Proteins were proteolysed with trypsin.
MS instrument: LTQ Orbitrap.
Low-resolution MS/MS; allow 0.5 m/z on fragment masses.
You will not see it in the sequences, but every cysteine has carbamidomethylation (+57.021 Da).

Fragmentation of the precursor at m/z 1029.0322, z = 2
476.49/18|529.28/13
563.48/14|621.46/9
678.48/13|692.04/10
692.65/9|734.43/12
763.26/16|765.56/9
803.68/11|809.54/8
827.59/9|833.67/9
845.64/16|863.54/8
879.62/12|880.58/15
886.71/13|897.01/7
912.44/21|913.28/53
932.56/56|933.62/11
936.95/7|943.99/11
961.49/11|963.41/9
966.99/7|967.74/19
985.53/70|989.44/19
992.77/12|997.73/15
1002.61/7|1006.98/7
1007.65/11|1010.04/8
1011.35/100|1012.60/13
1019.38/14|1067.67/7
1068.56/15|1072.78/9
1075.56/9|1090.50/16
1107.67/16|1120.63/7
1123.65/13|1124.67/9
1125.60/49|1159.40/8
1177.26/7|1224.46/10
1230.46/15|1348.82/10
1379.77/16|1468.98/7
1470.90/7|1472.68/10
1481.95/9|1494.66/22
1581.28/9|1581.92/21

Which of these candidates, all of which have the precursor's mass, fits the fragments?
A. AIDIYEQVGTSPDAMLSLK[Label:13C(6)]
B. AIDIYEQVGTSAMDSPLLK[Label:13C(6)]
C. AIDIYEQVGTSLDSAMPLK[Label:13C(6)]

Candidate B: AIDIYEQVGTSAMDSPLLK[Label:13C(6)].

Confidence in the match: secure
Peaks accounted for:
b8	932.56
y11	1125.60
b14	1494.66
b15	1581.92
b9	989.44
y9	967.74
y4	476.49
b13	1379.77
b10	1090.50
y11-H2O	1107.67
y10	1068.56
y8	880.58
y5	563.48
y6	678.48
y16++	879.62
b8 13C	933.62
b7	833.67
y14	1481.95
y7	809.54
b11-H2O	1159.40
y8-NH3	863.54
y17++	936.95